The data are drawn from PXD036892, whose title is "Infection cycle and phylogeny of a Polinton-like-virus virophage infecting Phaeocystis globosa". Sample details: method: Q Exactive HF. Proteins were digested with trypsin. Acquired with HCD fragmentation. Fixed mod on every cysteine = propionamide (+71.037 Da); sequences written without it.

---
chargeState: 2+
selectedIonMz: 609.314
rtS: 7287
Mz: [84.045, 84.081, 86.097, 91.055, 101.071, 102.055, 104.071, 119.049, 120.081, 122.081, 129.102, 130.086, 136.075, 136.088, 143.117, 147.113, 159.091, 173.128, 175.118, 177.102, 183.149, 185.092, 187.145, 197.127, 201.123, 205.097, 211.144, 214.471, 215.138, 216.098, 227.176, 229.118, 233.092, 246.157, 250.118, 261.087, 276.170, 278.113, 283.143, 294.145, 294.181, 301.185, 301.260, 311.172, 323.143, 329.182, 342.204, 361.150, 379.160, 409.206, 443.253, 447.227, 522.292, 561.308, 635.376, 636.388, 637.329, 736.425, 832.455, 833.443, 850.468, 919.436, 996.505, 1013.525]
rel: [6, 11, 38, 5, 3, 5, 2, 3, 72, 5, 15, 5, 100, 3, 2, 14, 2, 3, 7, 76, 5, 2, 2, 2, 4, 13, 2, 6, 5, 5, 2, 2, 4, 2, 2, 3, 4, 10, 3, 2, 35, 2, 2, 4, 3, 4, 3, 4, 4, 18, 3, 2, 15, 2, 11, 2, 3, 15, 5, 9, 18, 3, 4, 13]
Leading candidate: GFYNTLLDFK
Assignment confidence: very strong, 99%
Alternatives: none close
Modified residues: none | Cleavages seen: 8 of 9 | Precursor neutral mass: 1216.613 Da | Order not fixed by the main ion series: G1-F2
Assignments:
ion	m/z
y1 +K	147.113
y2 +F	294.181
y3 +D	409.206
y4 +L	522.292
y5 +L	635.376
y6 +T	736.425
y7 +N	850.468
y8 +Y	1013.525
b2 +GF	205.097
y1-H2O	129.102
y1-NH3	130.086
y2-H2O	276.170
y7-H2O	832.455
y7-NH3	833.443
y8-NH3	996.505
a2	177.102
int TL-CO	187.145
int TL-H2O	197.127
int LD-CO	201.123
int TL	215.138
int NT	216.098
int LL	227.176
int LD	229.118
int YN-CO	250.118
int YN	278.113
int NTL-H2O	311.172
int NTL	329.182
int LLD	342.204
int YNT-H2O	361.150
int YNT	379.160
int TLLD	443.253
imm(K-NH3)	84.081
imm(L/I)	86.097
imm(F)	120.081
imm(Y)	136.075